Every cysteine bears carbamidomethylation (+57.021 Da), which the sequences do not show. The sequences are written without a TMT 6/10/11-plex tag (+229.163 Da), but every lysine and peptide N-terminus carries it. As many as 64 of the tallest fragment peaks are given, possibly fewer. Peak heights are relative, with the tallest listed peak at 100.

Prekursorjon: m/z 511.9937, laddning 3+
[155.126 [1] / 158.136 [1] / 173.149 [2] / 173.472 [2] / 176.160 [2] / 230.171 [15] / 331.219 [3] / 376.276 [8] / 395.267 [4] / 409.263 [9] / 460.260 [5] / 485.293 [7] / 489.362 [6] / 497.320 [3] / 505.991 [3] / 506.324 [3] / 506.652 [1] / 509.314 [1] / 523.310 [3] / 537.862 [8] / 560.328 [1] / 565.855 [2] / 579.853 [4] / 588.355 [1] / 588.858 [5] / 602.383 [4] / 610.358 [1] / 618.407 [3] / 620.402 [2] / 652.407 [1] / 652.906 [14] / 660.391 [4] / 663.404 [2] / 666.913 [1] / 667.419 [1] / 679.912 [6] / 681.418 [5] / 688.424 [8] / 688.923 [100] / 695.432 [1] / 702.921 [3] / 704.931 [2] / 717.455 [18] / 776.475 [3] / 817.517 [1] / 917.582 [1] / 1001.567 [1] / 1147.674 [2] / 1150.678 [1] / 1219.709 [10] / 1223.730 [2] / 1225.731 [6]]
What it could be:
#1 TEKPMLK: very strong, 99%
Molecular formula: C61[13C]12H127N12[15N]3O17S
Cleavages seen: 6 of 6
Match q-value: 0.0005
Source protein: Uncharacterized protein (CHLRE_12g535851v5, A0A2K3D552)
Neutral mass: 1532.959 Da
Fragment ions:
230.171	intact tag
331.219	b1
376.276	y1
409.263	b3(2+)
460.260	b2
489.362	y2
505.991	prec-H2O(3+)
506.324	prec-H2O(3+) M+1
523.310	b5(2+)
537.862	y5(2+)
579.853	b6(2+)
602.383	y6(2+)
620.402	y3
717.455	y4
817.517	b3

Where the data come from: The sample was obtained from Chlamydomonas reinhardtii. Experimental condition: material: extracellular vesicles from culture medium. The digesting enzyme was trypsin. Instrument used: Orbitrap Fusion. Fragmentation used: HCD.